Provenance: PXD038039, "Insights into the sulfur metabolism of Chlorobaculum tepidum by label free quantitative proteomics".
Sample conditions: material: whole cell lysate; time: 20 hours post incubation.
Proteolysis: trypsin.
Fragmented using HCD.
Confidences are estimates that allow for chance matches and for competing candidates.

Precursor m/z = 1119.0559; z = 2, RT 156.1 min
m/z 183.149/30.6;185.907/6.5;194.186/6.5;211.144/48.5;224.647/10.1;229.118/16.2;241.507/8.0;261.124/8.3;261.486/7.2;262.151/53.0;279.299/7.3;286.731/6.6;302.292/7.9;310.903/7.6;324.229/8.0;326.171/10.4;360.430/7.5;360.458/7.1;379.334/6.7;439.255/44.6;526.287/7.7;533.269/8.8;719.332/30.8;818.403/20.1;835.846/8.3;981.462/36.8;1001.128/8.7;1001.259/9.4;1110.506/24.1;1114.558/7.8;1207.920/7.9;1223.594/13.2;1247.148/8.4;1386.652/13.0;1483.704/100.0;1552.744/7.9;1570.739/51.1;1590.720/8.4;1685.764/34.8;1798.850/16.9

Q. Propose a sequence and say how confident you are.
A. VEPLLDSPYIEYVGEVGDSR, probability 99%

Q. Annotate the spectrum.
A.
ion	m/z
int PL-CO	183.149
int PL	211.144
b2	229.118
int PY	261.124
y2	262.151
int PLL	324.229
b3	326.171
b4	439.255
int PLLDS	526.287
y5	533.269
y7	719.332
y8	818.403
y9	981.462
y10	1110.506
y11	1223.594
y12	1386.652
y13	1483.704
y14	1570.739
y15	1685.764
y16	1798.850

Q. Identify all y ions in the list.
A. y2, y5, y7, y8, y9, y10, y11, y12, y13, y14, y15 and y16.